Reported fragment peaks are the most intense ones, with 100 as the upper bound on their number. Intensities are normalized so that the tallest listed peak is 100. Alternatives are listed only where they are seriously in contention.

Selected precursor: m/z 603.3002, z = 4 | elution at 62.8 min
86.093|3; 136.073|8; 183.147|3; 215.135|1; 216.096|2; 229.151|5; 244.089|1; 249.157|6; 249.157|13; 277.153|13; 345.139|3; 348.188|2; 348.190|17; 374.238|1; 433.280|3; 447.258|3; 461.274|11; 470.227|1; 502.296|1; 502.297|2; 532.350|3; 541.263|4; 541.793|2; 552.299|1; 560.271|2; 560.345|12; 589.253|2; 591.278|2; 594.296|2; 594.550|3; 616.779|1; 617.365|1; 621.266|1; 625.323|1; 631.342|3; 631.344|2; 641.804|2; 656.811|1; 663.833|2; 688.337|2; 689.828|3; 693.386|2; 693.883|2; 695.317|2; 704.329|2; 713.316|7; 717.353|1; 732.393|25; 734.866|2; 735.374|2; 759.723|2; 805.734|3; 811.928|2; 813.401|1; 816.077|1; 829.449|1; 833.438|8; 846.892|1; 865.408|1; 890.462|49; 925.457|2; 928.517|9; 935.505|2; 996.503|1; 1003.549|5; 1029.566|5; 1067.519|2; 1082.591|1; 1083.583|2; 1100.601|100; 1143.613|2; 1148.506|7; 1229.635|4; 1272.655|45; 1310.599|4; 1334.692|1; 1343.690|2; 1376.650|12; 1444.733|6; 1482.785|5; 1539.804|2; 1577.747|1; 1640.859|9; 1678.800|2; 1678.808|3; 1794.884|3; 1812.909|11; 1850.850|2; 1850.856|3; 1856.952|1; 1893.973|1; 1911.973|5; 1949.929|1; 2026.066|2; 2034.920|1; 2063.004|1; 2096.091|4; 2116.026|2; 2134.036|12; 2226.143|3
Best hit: YLALVGDPVTNEPIGTTEQNLK with a calcium ion in place of two protons (+37.947 Da); the site is not settled (confidence 90%)
Species: Cuniculiplasma divulgatum
Peak annotations: y(10) at 1100.601, y(8) at 890.462, y(6) at 732.393, b(3) at 348.190, b(2) at 277.153, a(2) at 249.157, b(5) at 560.345, y(20) at 2134.036, b(4) at 461.274, y(15) at 1640.859, Imm-Y at 136.073, y(7) at 833.438, y(13) at 1444.733, y(9) at 1003.549, b(12) at 1310.599, y(11) at 1229.635, int. PVTNE at 541.263, y(5) at 631.342, a(4) at 433.280, int. TNE at 345.139, a(5) at 532.350, y(12)-NH3++ at 663.833, y(12) at 1343.690, y(10)-NH3 at 1083.583, b(16) at 1678.800, y(17) at 1850.850, y(4) at 502.297, y(10)-H2O++ at 541.793, b(10) at 1067.519, y(15)-H2O++ at 811.928, y(20)-H2O at 2116.026, b(6) at 617.365, y(10)-H2O at 1082.591, y(3) at 374.238, y(18) at 1949.929, b(15) at 1577.747, y(19) at 2063.004

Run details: Species: Cuniculiplasma divulgatum. The sample: strain: S5 (JCM 30642T); material: cells; medium: modified DSMZ medium 88. Digestion of the proteins employed trypsin.